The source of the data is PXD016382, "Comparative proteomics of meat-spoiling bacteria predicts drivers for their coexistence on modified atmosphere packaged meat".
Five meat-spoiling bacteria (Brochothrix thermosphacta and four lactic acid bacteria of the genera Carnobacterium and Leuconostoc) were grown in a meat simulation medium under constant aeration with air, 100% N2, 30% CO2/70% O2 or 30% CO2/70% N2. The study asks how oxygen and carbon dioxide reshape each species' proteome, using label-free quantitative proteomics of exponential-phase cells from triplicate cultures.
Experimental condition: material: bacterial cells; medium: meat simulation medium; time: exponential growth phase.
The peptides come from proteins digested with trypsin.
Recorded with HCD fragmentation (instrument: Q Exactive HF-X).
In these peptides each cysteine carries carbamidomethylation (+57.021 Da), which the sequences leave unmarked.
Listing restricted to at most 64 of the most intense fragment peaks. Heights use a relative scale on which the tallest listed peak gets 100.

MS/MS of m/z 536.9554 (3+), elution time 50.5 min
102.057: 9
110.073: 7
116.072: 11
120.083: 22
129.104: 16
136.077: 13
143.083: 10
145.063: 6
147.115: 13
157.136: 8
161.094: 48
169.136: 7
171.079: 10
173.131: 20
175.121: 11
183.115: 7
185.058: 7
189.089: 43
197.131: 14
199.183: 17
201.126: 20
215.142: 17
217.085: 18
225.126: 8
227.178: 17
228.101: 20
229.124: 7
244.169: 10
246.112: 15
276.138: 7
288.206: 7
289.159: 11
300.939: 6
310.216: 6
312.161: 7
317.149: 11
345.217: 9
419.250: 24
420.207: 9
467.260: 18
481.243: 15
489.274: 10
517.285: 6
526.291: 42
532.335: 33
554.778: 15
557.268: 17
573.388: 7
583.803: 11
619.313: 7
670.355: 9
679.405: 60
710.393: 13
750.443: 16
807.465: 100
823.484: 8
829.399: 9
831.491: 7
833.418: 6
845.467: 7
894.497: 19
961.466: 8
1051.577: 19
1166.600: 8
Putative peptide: LSEIDPMLHIDTPK
Match probability: 99%
Could also be: none found
Mods: none; Molecular formula: C71H117N17O23S; Bonds covered: 8 of 13; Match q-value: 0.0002; From protein: Tyrosine recombinase XerD (xerD, A0AAW9K8B5); Taxon: Carnobacterium maltaromaticum
What each peak is: {"immonium E": 102.057, "immonium H": 110.073, "y1-H2O": 129.104, "y1": 147.115, "a2": 173.131, "b2-H2O": 183.115, "b2": 201.126, "y2": 244.169, "b3-H2O": 312.161, "y3": 345.217, "y9-H2O^2": 517.285, "y9^2": 526.291, "y10^2": 583.803, "y6": 710.393, "y7": 823.484, "y9": 1051.577, "y10": 1166.600}
Likely also present: DDNSAFGAYLHMGGR/3 at m/z 537.58, with y1 175.121, y4 420.207, y5 557.268, y6 670.355, y7 833.418